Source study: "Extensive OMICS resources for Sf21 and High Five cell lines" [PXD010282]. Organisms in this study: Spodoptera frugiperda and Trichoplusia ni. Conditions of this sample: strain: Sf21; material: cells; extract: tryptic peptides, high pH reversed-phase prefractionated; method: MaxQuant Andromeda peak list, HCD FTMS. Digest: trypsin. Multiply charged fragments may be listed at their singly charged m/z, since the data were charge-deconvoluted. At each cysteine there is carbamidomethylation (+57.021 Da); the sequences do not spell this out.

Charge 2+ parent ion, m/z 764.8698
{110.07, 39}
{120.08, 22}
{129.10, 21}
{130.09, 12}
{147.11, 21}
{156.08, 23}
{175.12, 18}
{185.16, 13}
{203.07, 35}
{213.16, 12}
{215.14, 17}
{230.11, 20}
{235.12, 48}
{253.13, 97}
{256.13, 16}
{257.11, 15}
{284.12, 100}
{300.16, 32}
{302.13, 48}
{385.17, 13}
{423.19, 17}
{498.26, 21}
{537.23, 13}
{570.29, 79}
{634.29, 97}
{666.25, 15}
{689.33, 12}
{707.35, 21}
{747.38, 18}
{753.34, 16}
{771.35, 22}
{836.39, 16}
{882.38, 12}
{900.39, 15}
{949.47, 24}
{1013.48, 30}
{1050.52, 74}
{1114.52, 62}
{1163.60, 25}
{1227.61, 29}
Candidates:
* N[+0.9840]SVLTLEHPNM[+15.9949]EK (98%)
Calculated mass: 1527.7239 Da; Error: +0.7 ppm; Measured neutral mass: 1527.725 Da; Order not shown by the fragments: N1-S2, M11-E12
Peaks accounted for: 284.12: b3-H2O, 634.29: y5, 570.29: y5-CH4SO, 1050.52: y9-CH4SO, 1114.52: y9, 302.13: b3, 235.12: int. HP, 110.07: imm. H, 203.07: b2, 1013.48: y8, 1227.61: y10, 1163.60: y10-CH4SO, 949.47: y8-CH4SO, 771.35: y6, 147.11: y1, 707.35: y6-CH4SO, 129.10: y1-H2O, 498.26: b5-H2O, 215.14: int. LT, 423.19: y3, 836.39: y7-CH4SO, 753.34: y6-H2O, 900.39: y7, 185.16: int. VL-CO, 537.23: y4, 130.09: y1-NH3, 213.16: int. VL, 882.38: y7-H2O